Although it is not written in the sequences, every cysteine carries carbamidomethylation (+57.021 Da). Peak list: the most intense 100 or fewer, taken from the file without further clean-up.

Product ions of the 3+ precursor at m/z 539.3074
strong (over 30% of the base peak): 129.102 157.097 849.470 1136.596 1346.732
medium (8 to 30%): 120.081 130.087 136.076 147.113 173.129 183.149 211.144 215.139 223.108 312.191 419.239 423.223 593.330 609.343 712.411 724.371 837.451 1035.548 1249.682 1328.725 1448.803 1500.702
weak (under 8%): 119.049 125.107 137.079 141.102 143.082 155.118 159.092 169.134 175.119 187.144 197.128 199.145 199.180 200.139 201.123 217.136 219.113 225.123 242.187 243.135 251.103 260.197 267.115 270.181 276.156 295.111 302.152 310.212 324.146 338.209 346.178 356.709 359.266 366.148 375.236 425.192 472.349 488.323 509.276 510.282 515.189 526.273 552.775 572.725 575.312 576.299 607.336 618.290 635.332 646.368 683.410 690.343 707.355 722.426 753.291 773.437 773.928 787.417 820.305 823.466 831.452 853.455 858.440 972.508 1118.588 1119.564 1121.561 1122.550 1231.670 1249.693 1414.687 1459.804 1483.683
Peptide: [Carbamyl]-LLPLTWHSHISLR
Certainty: 0.90
Precursor error: +0.6 ppm
Explained intensity: 58%
Cleavages seen: 10 of 12
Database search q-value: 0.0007
Observed mass: 1614.900 Da
Assignments:
| m/z | ion |
|---|---|
| 175.119 | y1 |
| 375.236 | y3 |
| 488.323 | y4 |
| 712.411 | y6 |
| 356.709 | y6^2 |
| 849.470 | y7 |
| 1035.548 | y8 |
| 1136.596 | y9 |
| 1249.682 | y10 |
| 1346.732 | y11 |
| 157.097 | b1 |
| 270.181 | b2 |
| 831.452 | y7-18 |
| 509.276 | y8-18^2 |
| 1118.588 | y9-18 |
| 1119.564 | y9-17 |
| 1231.670 | y10-18 |
| 129.102 | a1 |
| 242.187 | a2 |
| 173.129 | int. IS-28 |
| 183.149 | int. LP-28 |
| 187.144 | int. LT-28 |
| 197.128 | int. LT-18 |
| 201.123 | int. IS |
| 211.144 | int. LP |
| 215.139 | int. LT |
| 312.191 | int. PLT |
| 324.146 | int. WH |
| 425.192 | int. TWH |
| 635.332 | int. PLTWH |
| 159.092 | immonium W |

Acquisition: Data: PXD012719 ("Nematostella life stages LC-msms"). Sample: Nematostella vectensis. The sample was digested using trypsin. Instrument used: Q Exactive. Where isotope peaks gave a fragment's charge, it was converted to its singly charged m/z.